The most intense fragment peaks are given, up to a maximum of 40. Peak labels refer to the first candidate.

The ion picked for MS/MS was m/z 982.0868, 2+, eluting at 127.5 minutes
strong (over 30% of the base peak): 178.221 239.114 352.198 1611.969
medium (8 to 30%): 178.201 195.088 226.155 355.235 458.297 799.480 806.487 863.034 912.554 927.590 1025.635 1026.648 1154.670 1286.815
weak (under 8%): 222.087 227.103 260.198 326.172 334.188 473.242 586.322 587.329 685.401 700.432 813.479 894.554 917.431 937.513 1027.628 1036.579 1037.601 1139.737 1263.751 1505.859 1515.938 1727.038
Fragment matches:
y(2) +LK	260.198
y(4) +PT	458.297
y(5) +E	587.329
y(6) +L	700.432
y(7) +V	799.480
y(8) +K	927.590
y(9) +V	1026.648
y(10) +L	1139.737
y(11) +F	1286.815
y(14) +PEV	1611.969
y(14)^2	806.487
y(15)^2 +L	863.034
b(2) +TH	239.114
b(3) +L	352.198
b(8)	937.513
b(9) +V	1036.579
b(11) +KV	1263.751
b(13) +LE	1505.859
b(3)-H2O	334.188
internal PE	227.103
internal PEV	326.172
internal PEVF	473.242
internal PEVFL	586.322
Ranking: {"THLPEVFLVKVLEPTLK": "99%"}
PTMs: none
Matched intensity: 73%
Backbone bonds with an ion: 11 of 16
Protein: Vitamin D-binding protein (GC, F6WR51)
Protein positions: 370-386

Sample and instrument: The material is from Macaca mulatta. The sample: material: depleted plasma; health: cortical injury of primary motor cortex; time: 14 days after injury (before second infusion). Protein cleavage by trypsin. Measured on Orbitrap Fusion Lumos (HCD).